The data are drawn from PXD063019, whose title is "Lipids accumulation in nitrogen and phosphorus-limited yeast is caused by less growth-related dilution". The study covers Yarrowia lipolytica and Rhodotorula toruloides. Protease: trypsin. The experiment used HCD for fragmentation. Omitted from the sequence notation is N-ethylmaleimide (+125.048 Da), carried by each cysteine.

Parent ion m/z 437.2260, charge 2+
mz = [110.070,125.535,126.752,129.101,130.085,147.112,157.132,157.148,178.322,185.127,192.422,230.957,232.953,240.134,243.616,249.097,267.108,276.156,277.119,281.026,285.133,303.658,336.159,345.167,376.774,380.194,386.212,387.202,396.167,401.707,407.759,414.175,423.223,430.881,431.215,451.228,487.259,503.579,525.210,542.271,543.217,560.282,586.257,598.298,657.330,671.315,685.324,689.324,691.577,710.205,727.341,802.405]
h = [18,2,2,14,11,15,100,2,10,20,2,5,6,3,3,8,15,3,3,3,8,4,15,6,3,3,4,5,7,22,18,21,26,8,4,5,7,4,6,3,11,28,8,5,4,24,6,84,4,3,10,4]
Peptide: AIEHFEK
Confidence: 99%
Mods: none
Theoretical neutral mass: 872.4392 Da
Share of listed intensity explained: 79%
Cleavages seen: 6 of 6
Residues whose order the peaks leave open: none
Labelled peaks: 147.112 y1, 276.156 y2, 423.223 y3, 560.282 y4, 689.324 y5, 345.167 y5++, 802.405 y6, 401.707 y6++, 185.127 b2, 451.228 b4, 598.298 b5, 727.341 b6, 129.101 y1-H2O, 130.085 y1-NH3, 542.271 y4-H2O, 671.315 y5-H2O, 336.159 y5-H2O++, 157.132 a2, 249.097 int(EH-H2O), 267.108 int(EH), 277.119 int(FE), 285.133 int(HF), 380.194 int(IEH), 396.167 int(EHF-H2O), 414.175 int(EHF), 543.217 int(EHFE), 110.070 imm H